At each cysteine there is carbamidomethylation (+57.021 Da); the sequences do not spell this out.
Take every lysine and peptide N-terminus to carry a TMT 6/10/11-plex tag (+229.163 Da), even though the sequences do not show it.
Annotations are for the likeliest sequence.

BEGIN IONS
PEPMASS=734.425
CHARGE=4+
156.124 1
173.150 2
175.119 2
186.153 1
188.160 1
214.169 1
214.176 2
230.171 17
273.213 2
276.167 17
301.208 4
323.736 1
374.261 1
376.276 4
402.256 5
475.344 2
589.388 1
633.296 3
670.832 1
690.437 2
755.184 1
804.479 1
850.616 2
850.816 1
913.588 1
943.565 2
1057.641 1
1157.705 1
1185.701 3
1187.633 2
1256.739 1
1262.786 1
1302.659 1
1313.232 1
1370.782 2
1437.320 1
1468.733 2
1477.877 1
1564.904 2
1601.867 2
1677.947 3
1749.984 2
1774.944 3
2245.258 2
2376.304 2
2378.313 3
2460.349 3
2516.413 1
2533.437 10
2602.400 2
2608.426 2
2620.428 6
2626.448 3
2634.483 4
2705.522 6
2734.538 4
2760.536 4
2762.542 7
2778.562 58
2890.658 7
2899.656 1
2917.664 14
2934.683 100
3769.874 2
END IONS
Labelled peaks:
mz,ion
376.276,y(1)
475.344,y(2)
589.388,y(3)
690.437,y(4)
804.479,y(5)
1262.786,y(7)
1477.877,y(10)
1564.904,y(11)
1749.984,y(13)
2533.437,y(19)
2634.483,y(20)
301.208,b(1)
402.256,b(2)
913.588,b(5)
1057.641,b(7)
1185.701,b(8)
1256.739,b(9)
1370.782,b(10)
1601.867,b(13)
2245.258,b(17)
2460.349,b(19)
2516.413,y(19)-NH3
273.213,a(1)
374.261,a(2)
1157.705,a(8)
2934.683,prec
230.171,tag ion
Call: ATPGKGSQANSGSATKNTNVK, probability 0.99
Modifications: only the fixed ones
Monoisotopic mass: 2933.6706 Da
Intensity explained: 51%
Backbone bonds with an ion: 15 of 20

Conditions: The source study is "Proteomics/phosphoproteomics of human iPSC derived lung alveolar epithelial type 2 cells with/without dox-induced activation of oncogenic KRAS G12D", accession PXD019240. In terms of species, the sample is from Homo sapiens. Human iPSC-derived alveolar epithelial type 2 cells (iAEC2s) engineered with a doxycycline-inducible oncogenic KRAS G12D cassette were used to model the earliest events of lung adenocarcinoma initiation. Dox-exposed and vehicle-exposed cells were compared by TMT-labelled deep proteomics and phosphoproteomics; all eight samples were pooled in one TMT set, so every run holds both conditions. Experimental condition: strain: iPSC line with NKX2-1 GFP and SFTPC tdTomato reporters; material: iPSC-derived alveolar epithelial type 2 cells; genotype: doxycycline-inducible KRAS G12D in AAVS1; extract: whole proteome; tmt mix: doxycycline vs vehicle. The digestion used trypsin. Tandem mass spectra were obtained on Q Exactive HF-X. Processing: isotope clusters collapsed and converted to charge 1; other peaks left as measured.